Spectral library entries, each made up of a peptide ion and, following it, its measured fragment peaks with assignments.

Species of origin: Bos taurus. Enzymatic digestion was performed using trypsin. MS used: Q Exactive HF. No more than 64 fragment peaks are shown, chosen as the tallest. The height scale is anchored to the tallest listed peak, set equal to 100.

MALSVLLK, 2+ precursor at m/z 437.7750
70.07=21.9
72.08=34.2 "imm V"
74.06=7.6
77.81=6.3
84.04=10.7
84.08=12.8 "imm K-NH3"
86.10=100.0 "imm L/I"
101.07=8.2
104.05=65.5 "imm M"
110.07=9.8
120.08=10.2
129.10=8.9 "y1-H2O"
130.07=12.1
147.11=12.5 "y1"
168.16=5.8
173.13=9.8 "int LS-CO"
175.09=35.7 "a2"
175.12=11.8
187.11=6.7 "int SV"
201.12=11.0 "int LS"
203.09=28.1 "b2"
213.16=7.3 "int VL"
252.50=6.3
282.18=7.0 "int LSV-H2O"
283.94=5.7
300.19=10.8 "int LSV"
303.56=9.6
373.28=8.2 "y3"
413.77=6.6
471.56=7.2
559.38=12.7 "y5"
672.46=15.3 "y6"
743.50=15.7 "y7"
Estimated confidence: confident

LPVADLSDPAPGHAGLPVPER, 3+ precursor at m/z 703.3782
147.11=16.0
159.09=22.2
169.13=31.5 "int PV-CO"
175.12=30.2 "y1"
190.05=38.3
197.13=22.9 "int PV"
211.14=25.0 "b2"
212.96=30.5
244.17=65.9
268.16=34.6 "int PVA"
294.18=18.0 "int PVP"
310.35=14.7
356.15=18.1
401.21=20.6 "y3"
480.24=19.2
488.27=31.1 "y9^2+"
496.27=31.5 "b5"
543.28=19.5
543.78=20.4
565.30=100.0 "y11^2+"
571.33=22.4
595.27=28.3
597.33=55.3 "y5"
649.35=87.6 "y13^2+"
698.33=26.2
708.36=21.9
719.37=64.6
767.44=39.6 "y7"
807.42=26.6
811.41=41.2 "b8"
838.48=31.4 "y8"
899.97=24.2 "y18^2+"
900.45=25.9
940.41=19.3
1085.54=37.7
1097.53=19.6
1129.59=26.7 "y11"
Estimated confidence: confident

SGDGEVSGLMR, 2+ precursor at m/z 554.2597
84.04=11.9 "imm E-H2O"
84.08=12.1
86.10=35.9 "imm L/I"
88.04=5.3 "imm D"
101.07=9.2
102.05=8.7 "imm E"
104.05=4.8 "imm M"
110.07=8.1
117.07=12.6 "a2"
120.08=8.5
129.10=15.4
130.09=5.2
136.08=5.3
145.06=38.3 "b2"
147.11=13.3
173.06=8.9 "int GD"
173.13=5.2
175.12=22.3 "y1"
185.09=9.2
187.07=13.5 "int GE"
188.10=7.7
197.13=5.3
201.12=8.5 "int EV-CO"
203.10=11.0
212.95=4.7
212.98=11.1
213.09=8.1
229.12=7.6 "int EV"
230.08=6.1 "int GDG"
231.10=7.1
244.16=4.9
260.09=26.9 "b3"
289.13=5.2 "y2-NH3"
302.10=12.6 "int DGE"
306.16=10.8 "y2"
313.15=5.2
317.11=7.1 "b4"
326.10=4.3
328.11=20.2
341.15=9.9
345.17=4.1
382.13=5.2
400.14=4.6
410.22=4.2
419.24=4.7 "y3"
428.14=18.3 "b5-H2O"
441.20=6.6
446.15=13.6 "b5"
476.26=29.7 "y4"
525.30=34.7
527.21=4.6 "b6-H2O"
536.24=10.4
545.82=10.9
546.26=4.4
559.30=4.5
563.30=100.0 "y5"
566.33=6.9
638.38=10.5
662.37=81.1 "y6"
791.41=16.3 "y7"
830.41=5.1 "y8-H2O"
848.43=30.1 "y8"
963.44=10.6 "y9"
964.48=4.9
Estimated confidence: confident

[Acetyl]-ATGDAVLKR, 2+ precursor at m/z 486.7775
70.07=28.6
72.08=32.6 "imm V"
74.06=85.9 "imm T"
84.04=11.6
84.08=20.3 "imm K-NH3"
86.06=14.1 "a1"
86.10=100.0 "imm L/I"
102.06=16.8
110.07=18.9
114.06=24.9 "b1"
114.24=7.3
129.07=8.8
129.10=24.6
130.09=9.6
136.08=28.0
147.11=16.4
155.08=7.6
159.08=16.8 "int TG"
173.09=19.9
173.88=7.1
175.12=46.6 "y1"
185.16=20.8
193.10=24.4
197.09=15.0 "b2-H2O"
197.13=13.1
201.09=19.5
212.10=7.5
215.10=15.4 "b2"
215.14=13.2
216.49=7.1
221.09=10.3
226.15=10.7
227.07=9.0
233.13=7.8
244.17=18.5
254.11=14.1 "b3-H2O"
274.10=41.5 "int TGD"
293.70=25.1 "y5^2+"
303.21=13.2 "y2"
338.18=11.1
345.14=15.0
351.22=12.8 "y6^2+"
359.55=8.1
369.14=16.3 "b4-H2O"
379.73=36.6 "y7^2+"
416.30=31.9 "y3"
421.25=8.6 "y8-H2O^2+"
430.19=12.2
430.25=99.2 "y8^2+"
459.27=8.3
465.77=8.7
468.77=7.5
477.77=40.8 "parent-H2O^2+"
515.37=34.4 "y4"
564.27=29.2
586.41=45.6 "y5"
614.35=10.1
638.26=9.8
658.39=14.3
701.42=14.6 "y6"
758.46=34.5 "y7"
773.42=15.2
775.25=7.5
859.50=15.1 "y8"
Estimated confidence: confident